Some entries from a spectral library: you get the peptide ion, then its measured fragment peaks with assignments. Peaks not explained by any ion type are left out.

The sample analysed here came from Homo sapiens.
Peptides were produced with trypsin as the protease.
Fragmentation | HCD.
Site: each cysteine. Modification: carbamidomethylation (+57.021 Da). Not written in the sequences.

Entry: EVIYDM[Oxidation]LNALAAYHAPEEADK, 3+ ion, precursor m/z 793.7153
1499.701 <5> = y14, 1314.647 <7> = y12, 1201.554 <28> = y11, 1130.527 <17> = y10, 1059.483 <12> = y9
1019.476 <27> = y18++, 987.468 <6> = y18-CH4SO++, 938.440 <35> = y17++ isotope, 937.935 <26> = y17++, 905.944 <17> = y17-CH4SO++
896.428 <21> = y8, 880.423 <15> = b7, 807.407 <16> = y15++ isotope, 806.904 <14> = y15++, 759.355 <25> = y7
750.361 <17> = y14++, 688.318 <48> = y6, 679.984 <7> = y18+++, 462.221 <7> = y4, 426.136 <18> = int. YDM[Oxidation]
392.184 <5> = int. IYD, 376.154 <6> = int. DM[Oxidation]L, 372.167 <3> = int. AYH, 342.205 <21> = b3, 333.178 <12> = y3
324.194 <17> = b3-H2O, 299.174 <5> = int. LNA, 279.098 <5> = int. YD, 277.155 <6> = int. IY, 263.070 <12> = int. DM[Oxidation]
262.143 <6> = y2, 249.161 <25> = int. IY-CO, 229.120 <100> = b2, 211.109 <18> = b2-H2O, 201.124 <97> = a2
147.114 <13> = y1, 136.077 <61> = imm Y, 130.087 <3> = y1-NH3, 129.103 <8> = y1-H2O, 110.072 <5> = imm H
ID confidence: 99%

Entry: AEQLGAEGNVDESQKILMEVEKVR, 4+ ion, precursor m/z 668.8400
1116.069 <20> = y20++, 1052.041 <31> = y18++, 1043.535 <14> = y18-NH3++, 1003.558 <57> = y8, 987.523 <75> = y17++
959.010 <21> = y16++, 901.986 <38> = y15++, 890.476 <65> = y7, 852.452 <99> = y14++, 843.449 <10> = y14-H2O++
794.940 <25> = y13++, 782.078 <14> = y21+++, 759.437 <37> = y6, 744.381 <31> = y20+++, 730.417 <20> = y12++
725.376 <13> = y19+++, 701.696 <17> = y18+++, 658.682 <27> = y17+++, 630.396 <35> = y5, 531.324 <27> = y4
502.284 <10> = y8++, 445.740 <10> = y7++, 442.230 <15> = b4, 402.282 <17> = y3, 329.145 <100> = b3
258.108 <29> = int. EQ, 242.150 <21> = int. QL, 240.098 <14> = int. EQ-H2O, 214.155 <21> = int. QL-CO, 201.087 <71> = b2
175.119 <22> = y1, 173.092 <62> = a2, 172.071 <11> = int. GN, 171.112 <12> = int. LG, 129.066 <25> = int. GA
ID confidence: 90%